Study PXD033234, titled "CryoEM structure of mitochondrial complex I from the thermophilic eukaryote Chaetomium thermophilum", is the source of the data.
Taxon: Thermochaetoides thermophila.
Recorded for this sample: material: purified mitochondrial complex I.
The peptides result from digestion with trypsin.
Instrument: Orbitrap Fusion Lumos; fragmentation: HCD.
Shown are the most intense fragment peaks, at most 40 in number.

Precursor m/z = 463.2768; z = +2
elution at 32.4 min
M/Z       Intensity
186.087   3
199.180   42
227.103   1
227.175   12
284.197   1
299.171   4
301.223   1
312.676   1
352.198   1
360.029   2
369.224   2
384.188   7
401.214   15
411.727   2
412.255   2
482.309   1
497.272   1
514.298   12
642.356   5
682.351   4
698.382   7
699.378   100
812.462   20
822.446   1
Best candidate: LLGQLPER
Reliability: 0.99
Elemental formula: C41H72N12O12
Intensity explained: 93%
Backbone bonds with an ion: 5 of 7
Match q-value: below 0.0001
Marked peaks:
ion	m/z
y(6)	699.378
a(2)	199.180
y(7)	812.462
y(3)	401.214
y(4)	514.298
b(2)	227.175
y(3)-NH3	384.188
y(5)	642.356
int. LGQ	299.171
y(6)-NH3	682.351
int. GQ	186.087
b(4)	412.255
b(3)	284.197
y(4)-NH3	497.272
int. PE	227.103
y(5)-H2O 2+	312.676